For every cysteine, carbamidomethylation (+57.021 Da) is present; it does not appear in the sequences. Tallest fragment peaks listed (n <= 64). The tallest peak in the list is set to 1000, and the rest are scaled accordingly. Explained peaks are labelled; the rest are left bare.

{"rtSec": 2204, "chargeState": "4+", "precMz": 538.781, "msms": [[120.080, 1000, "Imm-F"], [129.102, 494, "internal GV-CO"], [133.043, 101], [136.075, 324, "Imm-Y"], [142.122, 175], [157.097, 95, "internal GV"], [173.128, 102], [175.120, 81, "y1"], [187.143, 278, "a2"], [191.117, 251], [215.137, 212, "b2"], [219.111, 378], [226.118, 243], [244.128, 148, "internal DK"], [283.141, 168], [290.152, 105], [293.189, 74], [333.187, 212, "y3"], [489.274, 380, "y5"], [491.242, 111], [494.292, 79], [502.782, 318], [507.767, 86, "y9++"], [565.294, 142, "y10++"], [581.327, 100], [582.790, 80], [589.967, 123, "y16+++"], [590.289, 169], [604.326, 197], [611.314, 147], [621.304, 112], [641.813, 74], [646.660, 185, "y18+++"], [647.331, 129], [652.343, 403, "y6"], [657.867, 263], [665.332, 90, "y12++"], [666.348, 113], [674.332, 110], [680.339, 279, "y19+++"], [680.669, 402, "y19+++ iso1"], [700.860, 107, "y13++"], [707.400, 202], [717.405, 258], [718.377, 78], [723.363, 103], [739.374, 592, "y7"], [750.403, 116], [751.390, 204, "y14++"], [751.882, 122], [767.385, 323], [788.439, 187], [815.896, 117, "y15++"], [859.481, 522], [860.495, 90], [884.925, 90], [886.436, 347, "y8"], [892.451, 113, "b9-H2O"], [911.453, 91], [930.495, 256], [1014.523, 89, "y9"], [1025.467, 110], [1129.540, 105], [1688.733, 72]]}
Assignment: LTGLHETASIDKFSYGVASR
Conf.: 0.99
Mods: none
Elemental formula: C95H150N26O31
Share of listed intensity explained: 51%
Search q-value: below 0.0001
From protein: Glutamine synthetase (gln-3, Q9U307)
Protein positions: 305-324
Neutral mass: 2151.095 Da
Order not shown by the fragments: G3-L4, S9-I10, G16-V17, A18-S19

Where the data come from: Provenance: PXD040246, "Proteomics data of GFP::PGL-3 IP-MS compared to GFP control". Sample: Caenorhabditis elegans. Conditions of this sample: material: embryos; treatment: heat stress (26 °C); extract: GFP-Trap immunoprecipitation. Enzymatic digestion was performed using trypsin. Instrument: Orbitrap Exploris 480, HCD.